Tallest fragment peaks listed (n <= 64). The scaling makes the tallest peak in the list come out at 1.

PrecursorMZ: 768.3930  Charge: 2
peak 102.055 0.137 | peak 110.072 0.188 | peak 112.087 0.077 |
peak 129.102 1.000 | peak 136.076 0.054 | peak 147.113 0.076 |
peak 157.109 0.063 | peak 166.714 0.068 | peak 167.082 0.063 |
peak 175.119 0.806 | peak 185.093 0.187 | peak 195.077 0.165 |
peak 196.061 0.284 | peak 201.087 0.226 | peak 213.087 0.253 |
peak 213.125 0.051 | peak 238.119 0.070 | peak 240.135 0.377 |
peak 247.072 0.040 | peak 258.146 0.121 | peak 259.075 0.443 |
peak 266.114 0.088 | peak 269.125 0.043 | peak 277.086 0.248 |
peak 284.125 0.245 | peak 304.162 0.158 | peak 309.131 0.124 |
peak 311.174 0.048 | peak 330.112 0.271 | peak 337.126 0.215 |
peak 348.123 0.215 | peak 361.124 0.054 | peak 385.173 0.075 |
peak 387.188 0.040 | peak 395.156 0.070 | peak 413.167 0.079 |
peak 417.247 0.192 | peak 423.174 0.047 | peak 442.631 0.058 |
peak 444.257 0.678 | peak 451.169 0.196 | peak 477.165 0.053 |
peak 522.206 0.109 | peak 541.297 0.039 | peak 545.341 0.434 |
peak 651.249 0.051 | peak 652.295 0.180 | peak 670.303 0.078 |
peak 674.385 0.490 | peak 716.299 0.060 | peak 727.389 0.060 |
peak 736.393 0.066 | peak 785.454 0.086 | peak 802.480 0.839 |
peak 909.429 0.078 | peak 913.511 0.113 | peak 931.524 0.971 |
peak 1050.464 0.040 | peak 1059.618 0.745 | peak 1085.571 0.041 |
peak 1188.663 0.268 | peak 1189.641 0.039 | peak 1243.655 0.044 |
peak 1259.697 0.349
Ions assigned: a1 (102.06) | imm. R-NH3 (112.09) | y1-H2O (157.11) | y1 (175.12) | AE internal (201.09) | b2-CH4SO (213.09) | EK-H2O internal (240.14) | EK internal (258.15) | b2-H2O (259.08) | b2 (277.09) | b3-CH4SO (284.13) | y2 (304.16) | b3-H2O (330.11) | b3 (348.12) | EKE internal (387.19) | b4-CH4SO (413.17) | y3 (417.25) | b4 (477.17) | y4 (545.34) | b6-CH4SO (670.30) | y5 (674.39) | b6-H2O (716.30) | precursor-CH4SO^2 (736.39) | y6-NH3 (785.45) | y6 (802.48) | y7-H2O (913.51) | y7 (931.52) | y8 (1059.62) | y9 (1188.66) | y10 (1259.70)
Assignment: EM[+15.9949]AEKEKEKIER (99%)
Modified residues: oxidation on M2
Molecular formula: C63H110N18O24S
Monoisotopic mass: 1534.7661 Da
Share of listed intensity explained: 65%
From protein: Moesin (MSN, P26038)
Species: Homo sapiens
Precursor neutral mass: 1534.771 Da
Order taken from the database: E1-M2

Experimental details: Derived from Homo sapiens. Experimental condition: clinical group: histologically normal; time: adult; material: natural killer cells; extract: basic reversed-phase peptide fractionation; method: basic reversed-phase fractionation, LTQ Orbitrap Velos; fraction: 01. Digestion was done with trypsin. Fragmentation used: HCD.